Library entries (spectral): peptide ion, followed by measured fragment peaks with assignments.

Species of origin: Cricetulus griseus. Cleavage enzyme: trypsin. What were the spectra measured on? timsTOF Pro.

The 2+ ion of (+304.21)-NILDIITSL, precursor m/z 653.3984
120.082 [4]
136.074 [1]
144.086 [1]
156.109 [2]
159.085 [2]
161.094 [8]
173.131 [8]
183.112 [2]
189.088 [2] [internal TS]
201.125 [3] [y2-H2O]
212.139 [1]
219.137 [5] [y2]
231.176 [4]
249.141 [1]
253.244 [27]
255.252 [35]
258.146 [2]
259.107 [1]
259.264 [32]
261.272 [32]
263.267 [37]
265.284 [36]
285.162 [3]
289.137 [2]
309.139 [2]
331.160 [1]
341.154 [2]
373.270 [2]
391.262 [1] [a1]
399.270 [1]
419.258 [11] [b1]
457.311 [1]
459.329 [2]
465.248 [1]
504.347 [3] [a2]
531.351 [1]
532.340 [21] [b2]
617.411 [3]
638.379 [1]
645.424 [11] [b3]
688.468 [1]
743.420 [2] [b4-NH3]
759.446 [3]
760.452 [100] [b4]
845.543 [4] [a5]
872.541 [2]
873.537 [24] [b5]
986.618 [4] [b6]
Est. probability: 99%